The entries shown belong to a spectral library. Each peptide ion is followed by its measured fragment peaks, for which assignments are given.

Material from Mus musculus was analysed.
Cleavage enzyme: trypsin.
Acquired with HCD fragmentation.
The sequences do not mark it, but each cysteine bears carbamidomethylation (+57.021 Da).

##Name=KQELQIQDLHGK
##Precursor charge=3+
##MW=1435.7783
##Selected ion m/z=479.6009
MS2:
128.609 / 0.13
129.053 / 0.14
129.103 / 0.41 <y1-H2O>
136.499 / 0.14
147.113 / 0.21 <y1>
149.399 / 0.13
173.446 / 1.00
223.113 / 0.19
237.317 / 0.16
257.161 / 0.20 <b2>
310.089 / 0.20
341.192 / 0.54 <y3>
370.237 / 0.20
499.288 / 0.32 <b4>
516.315 / 0.25
569.305 / 0.30 <y5>
610.323 / 0.32 <b5-NH3>
627.351 / 0.32 <b5>
679.354 / 0.23 <y6-H2O>
680.341 / 0.52 <y6-NH3>
761.799 / 0.18
815.352 / 0.18
Probability correct: 0.99